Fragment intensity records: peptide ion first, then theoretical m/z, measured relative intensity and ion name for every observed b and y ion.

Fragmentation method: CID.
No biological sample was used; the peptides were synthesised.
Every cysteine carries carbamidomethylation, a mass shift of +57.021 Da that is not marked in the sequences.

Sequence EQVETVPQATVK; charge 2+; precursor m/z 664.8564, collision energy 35
258.11	3	b2
347.23	2	y3
357.18	2	b3
418.27	1	y4
486.22	2	b4
536.31	2	y10^2+
587.27	2	b5
643.38	100	y6
686.34	7	b6
742.45	14	y7
843.49	17	y8
972.54	15	y9
1071.60	9	y10

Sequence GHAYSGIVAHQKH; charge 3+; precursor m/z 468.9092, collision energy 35
156.08	20	y1
195.09	20	b2
266.12	12	b3
275.15	4	y4^2+
310.67	4	y5^2+
360.20	7	y6^2+
393.20	4	b8^2+
412.23	7	y3
428.72	1	b9^2+
429.19	5	b4
445.25	7	y8^2+
488.77	8	y9^2+
497.25	3	b10^2+
516.22	3	b5
549.29	7	y4
561.28	16	b11^2+
570.30	28	y10^2+
573.24	5	b6
605.82	100	y11^2+
620.33	7	y5
625.33	59	b12^2+
686.33	8	b7
719.39	3	y6
785.39	4	b8
856.43	4	b9

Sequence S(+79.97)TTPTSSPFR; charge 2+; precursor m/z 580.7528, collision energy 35
175.12	3	y1
269.05	18	b2
322.19	2	y2
370.10	19	b3
396.21	4	y7^2+
419.24	22	y3
446.73	12	y8^2+
467.15	2	b4
497.25	3	y9^2+
506.27	16	y4
568.20	8	b5
593.30	8	y5
655.23	3	b6
694.35	3	y6
742.27	5	b7
791.40	100	y7
892.45	5	y8
986.39	2	b9

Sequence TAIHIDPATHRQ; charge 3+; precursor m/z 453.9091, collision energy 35
173.09	2	b2
271.15	3	y4^2+
303.18	1	y2
355.19	100	y6^2+
374.70	2	b7^2+
410.22	2	b8^2+
412.70	2	y7^2+
423.24	3	b4
440.24	5	y3
469.25	3	y8^2+
529.27	2	b10^2+
536.32	2	b5
537.78	20	y9^2+
541.28	9	y4
594.32	6	y10^2+
607.33	4	b11^2+
612.32	2	y5
651.35	42	b6
709.37	2	y6
819.44	1	b8

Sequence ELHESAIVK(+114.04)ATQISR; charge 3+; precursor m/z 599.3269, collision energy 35
175.12	5	y1
243.13	18	b2
262.15	21	y2
298.64	1	b5^2+
302.67	2	y5^2+
334.16	1	b6^2+
375.24	31	y3
380.19	6	b3
390.70	6	b7^2+
440.23	3	b8^2+
459.26	71	y7^2+
503.29	34	y4
509.24	81	b4
561.30	83	b9^2+
565.34	16	y9^2+
604.34	40	y5
644.37	11	y11^2+
647.34	8	b11^2+
667.30	12	b6
675.38	100	y6
708.89	15	y12^2+
711.37	7	b12^2+
767.91	17	b13^2+
777.42	19	y13^2+
780.39	41	b7
811.43	6	b14^2+
833.97	17	y14^2+
879.46	49	b8
917.52	17	y7
1016.58	3	y8
1121.59	1	b9

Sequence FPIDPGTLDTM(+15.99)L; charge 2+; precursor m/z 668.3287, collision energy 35
245.13	12	b2
279.14	15	y2
358.21	38	b3
380.18	19	y3
473.24	100	b4
495.21	38	y4
570.29	8	b5
608.30	38	y5
627.31	23	b6
728.36	46	b7
766.37	4	y7
841.45	73	b8
863.42	85	y8
956.47	42	b9
978.44	69	y9
1057.52	31	b10
1091.53	4	y10
1204.56	31	b11